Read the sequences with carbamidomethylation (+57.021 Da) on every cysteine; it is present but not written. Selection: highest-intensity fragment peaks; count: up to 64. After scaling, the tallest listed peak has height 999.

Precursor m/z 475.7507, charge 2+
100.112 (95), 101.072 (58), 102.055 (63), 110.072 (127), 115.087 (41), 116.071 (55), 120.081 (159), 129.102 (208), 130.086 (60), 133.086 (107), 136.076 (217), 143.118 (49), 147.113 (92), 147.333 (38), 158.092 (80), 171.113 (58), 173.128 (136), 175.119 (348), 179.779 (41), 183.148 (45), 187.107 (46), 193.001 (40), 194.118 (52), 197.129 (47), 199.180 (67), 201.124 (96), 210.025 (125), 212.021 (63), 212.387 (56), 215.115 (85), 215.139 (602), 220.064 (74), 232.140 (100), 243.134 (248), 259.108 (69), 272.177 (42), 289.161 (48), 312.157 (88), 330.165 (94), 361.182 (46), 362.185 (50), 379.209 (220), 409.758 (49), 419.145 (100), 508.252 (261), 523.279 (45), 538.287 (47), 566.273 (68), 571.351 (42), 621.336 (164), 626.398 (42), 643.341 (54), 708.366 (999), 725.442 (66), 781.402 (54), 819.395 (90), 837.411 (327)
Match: IESIEFGR - firm, 99%
Mods: none
Theoretical neutral mass: 949.4869 Da
Error: -0.1 ppm
Explained intensity: 62%
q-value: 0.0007
Residues whose order the peaks leave open: none
Peak annotations:
100.112 95 unassigned
101.072 58 unassigned
102.055 63 imm. E
110.072 127 unassigned
115.087 41 unassigned
116.071 55 unassigned
120.081 159 imm. F
129.102 208 unassigned
130.086 60 unassigned
133.086 107 unassigned
136.076 217 unassigned
143.118 49 unassigned
147.113 92 unassigned
147.333 38 unassigned
158.092 80 y1-NH3
171.113 58 unassigned
173.128 136 SI-CO internal
175.119 348 y1
179.779 41 unassigned
183.148 45 unassigned
187.107 46 unassigned
193.001 40 unassigned
194.118 52 unassigned
197.129 47 unassigned
199.180 67 unassigned
201.124 96 SI internal
210.025 125 unassigned
212.021 63 unassigned
212.387 56 unassigned
215.115 85 y2-NH3
215.139 602 a2
220.064 74 unassigned
232.140 100 y2
243.134 248 b2
259.108 69 unassigned
272.177 42 unassigned
289.161 48 unassigned
312.157 88 b3-H2O
330.165 94 b3
361.182 46 unassigned
362.185 50 y3-NH3
379.209 220 y3
409.758 49 unassigned
419.145 100 unassigned
508.252 261 y4
523.279 45 unassigned
538.287 47 unassigned
566.273 68 unassigned
571.351 42 unassigned
621.336 164 y5
626.398 42 unassigned
643.341 54 unassigned
708.366 999 y6
725.442 66 unassigned
781.402 54 unassigned
819.395 90 y7-H2O
837.411 327 y7

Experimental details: Proteolysis was carried out with trypsin.